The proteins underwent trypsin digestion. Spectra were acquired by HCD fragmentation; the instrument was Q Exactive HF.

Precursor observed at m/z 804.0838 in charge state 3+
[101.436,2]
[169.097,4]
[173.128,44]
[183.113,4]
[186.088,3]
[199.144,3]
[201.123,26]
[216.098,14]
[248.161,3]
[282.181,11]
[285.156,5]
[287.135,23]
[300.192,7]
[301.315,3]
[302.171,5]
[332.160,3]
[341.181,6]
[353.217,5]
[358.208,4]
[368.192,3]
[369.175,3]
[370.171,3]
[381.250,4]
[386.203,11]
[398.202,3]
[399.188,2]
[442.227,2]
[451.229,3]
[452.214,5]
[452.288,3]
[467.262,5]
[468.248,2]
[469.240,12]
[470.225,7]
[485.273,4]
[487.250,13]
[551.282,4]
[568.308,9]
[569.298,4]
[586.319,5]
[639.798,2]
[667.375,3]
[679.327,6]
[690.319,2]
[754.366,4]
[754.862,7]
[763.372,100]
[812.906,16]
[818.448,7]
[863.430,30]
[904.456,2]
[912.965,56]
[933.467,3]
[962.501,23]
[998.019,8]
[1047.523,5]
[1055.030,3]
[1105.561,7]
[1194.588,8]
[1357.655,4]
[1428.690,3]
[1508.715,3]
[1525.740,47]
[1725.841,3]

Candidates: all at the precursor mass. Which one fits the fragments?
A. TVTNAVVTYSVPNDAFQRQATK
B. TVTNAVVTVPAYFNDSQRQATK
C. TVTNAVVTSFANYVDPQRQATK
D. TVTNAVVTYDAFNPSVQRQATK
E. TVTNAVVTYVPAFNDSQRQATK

Answer: B

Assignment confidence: high, 99%
Fragment assignments: 169.10 -> int PA; 173.13 -> a2; 183.11 -> b2-H2O; 186.09 -> int NA; 199.14 -> int VV; 201.12 -> b2; 216.10 -> int TN; 248.16 -> y2; 282.18 -> int VVT-H2O; 285.16 -> int NAV; 287.14 -> int TNA; 300.19 -> int VVT; 302.17 -> b3; 332.16 -> int PAY; 386.20 -> int VTNA; 398.20 -> b4-H2O; 399.19 -> b4-NH3; 469.24 -> b5-H2O; 470.23 -> b5-NH3; 487.25 -> b5; 568.31 -> b6-H2O; 569.30 -> b6-NH3; 586.32 -> b6; 667.38 -> b7-H2O; 679.33 -> y11^2; 754.37 -> y13-H2O^2; 754.86 -> y13-NH3^2; 763.37 -> y13^2; 812.91 -> y14^2; 818.45 -> y7; 863.43 -> y15^2; 904.46 -> y16-NH3^2; 912.97 -> y16^2; 933.47 -> y8; 962.50 -> y17^2; 998.02 -> y18^2; 1047.52 -> y9; 1055.03 -> y19^2; 1105.56 -> y20^2; 1194.59 -> y10; 1357.66 -> y11; 1428.69 -> y12; 1508.72 -> y13-NH3; 1525.74 -> y13; 1725.84 -> y15